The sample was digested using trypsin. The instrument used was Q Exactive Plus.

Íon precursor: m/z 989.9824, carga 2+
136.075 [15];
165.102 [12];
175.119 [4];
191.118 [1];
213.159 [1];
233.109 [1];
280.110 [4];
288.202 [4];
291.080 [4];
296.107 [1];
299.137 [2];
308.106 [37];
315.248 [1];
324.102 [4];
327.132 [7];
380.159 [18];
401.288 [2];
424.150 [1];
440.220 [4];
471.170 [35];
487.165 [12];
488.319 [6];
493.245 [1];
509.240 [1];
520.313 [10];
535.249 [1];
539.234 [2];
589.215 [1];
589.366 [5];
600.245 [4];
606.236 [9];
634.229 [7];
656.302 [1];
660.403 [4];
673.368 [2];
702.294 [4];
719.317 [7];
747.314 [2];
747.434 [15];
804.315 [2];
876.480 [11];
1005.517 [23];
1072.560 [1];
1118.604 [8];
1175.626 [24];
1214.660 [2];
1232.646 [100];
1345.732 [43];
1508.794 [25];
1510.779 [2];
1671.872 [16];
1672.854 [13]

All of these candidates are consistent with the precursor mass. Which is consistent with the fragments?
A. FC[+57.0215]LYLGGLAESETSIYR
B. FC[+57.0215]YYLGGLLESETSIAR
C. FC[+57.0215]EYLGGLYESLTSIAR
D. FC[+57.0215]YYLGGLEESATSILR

Answer: D (FC[+57.0215]YYLGGLEESATSILR).

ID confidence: 99%
Marked peaks: 136.08: immonium Y | 175.12: y1+ | 280.11: a2+ | 288.20: y2+ | 296.11: int. C[+57.0215]Y-CO | 299.14: int. YY-CO | 308.11: b2+ | 324.10: int. C[+57.0215]Y | 327.13: int. YY | 401.29: y3+ | 440.22: int. YYL | 471.17: b3+ | 487.17: int. C[+57.0215]YY | 488.32: y4+ | 589.37: y5+ | 600.25: int. C[+57.0215]YYL | 606.24: a4+ | 634.23: b4+ | 660.40: y6+ | 673.37: y13++ | 719.32: a5+ | 747.31: b5+ | 747.43: y7+ | 876.48: y8+ | 1005.52: y9+ | 1118.60: y10+ | 1175.63: y11+ | 1232.65: y12+ | 1345.73: y13+ | 1508.79: y14+